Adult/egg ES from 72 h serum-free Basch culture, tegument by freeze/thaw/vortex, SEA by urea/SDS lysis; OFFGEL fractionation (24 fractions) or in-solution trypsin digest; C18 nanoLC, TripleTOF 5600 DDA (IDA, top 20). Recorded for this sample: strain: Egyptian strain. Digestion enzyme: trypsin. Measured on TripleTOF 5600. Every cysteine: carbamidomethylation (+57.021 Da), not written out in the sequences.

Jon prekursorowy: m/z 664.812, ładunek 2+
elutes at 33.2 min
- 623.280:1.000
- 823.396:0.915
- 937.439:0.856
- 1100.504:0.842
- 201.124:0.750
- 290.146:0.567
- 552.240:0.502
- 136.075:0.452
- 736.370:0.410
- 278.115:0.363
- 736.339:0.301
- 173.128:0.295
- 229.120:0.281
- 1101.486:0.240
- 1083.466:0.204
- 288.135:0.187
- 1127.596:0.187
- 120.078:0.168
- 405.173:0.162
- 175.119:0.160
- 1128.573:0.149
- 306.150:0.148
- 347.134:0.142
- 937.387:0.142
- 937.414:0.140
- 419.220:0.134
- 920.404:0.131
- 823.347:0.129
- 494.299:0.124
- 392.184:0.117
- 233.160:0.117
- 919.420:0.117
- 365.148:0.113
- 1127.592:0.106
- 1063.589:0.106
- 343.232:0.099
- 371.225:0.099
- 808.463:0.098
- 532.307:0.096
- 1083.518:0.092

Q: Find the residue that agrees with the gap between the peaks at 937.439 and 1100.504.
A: Here the gap is 163.065, a match for tyrosine (Y) with its residue mass of 163.063.

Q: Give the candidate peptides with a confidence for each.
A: DIYNSLAFDDR, probability 99%

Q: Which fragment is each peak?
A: 120.078 is imm F, 136.075 is imm Y, 175.119 is y1, 201.124 is a2, 229.120 is b2, 278.115 is int. YN, 290.146 is y2, 347.134 is int. YNS-H2O, 365.148 is int. YNS, 392.184 is b3, 405.173 is y3, 552.240 is y4, 623.280 is y5, 736.370 is y6, 823.396 is y7, 919.420 is y8-H2O, 920.404 is y8-NH3, 937.439 is y8, 1083.466 is y9-NH3, 1100.504 is y9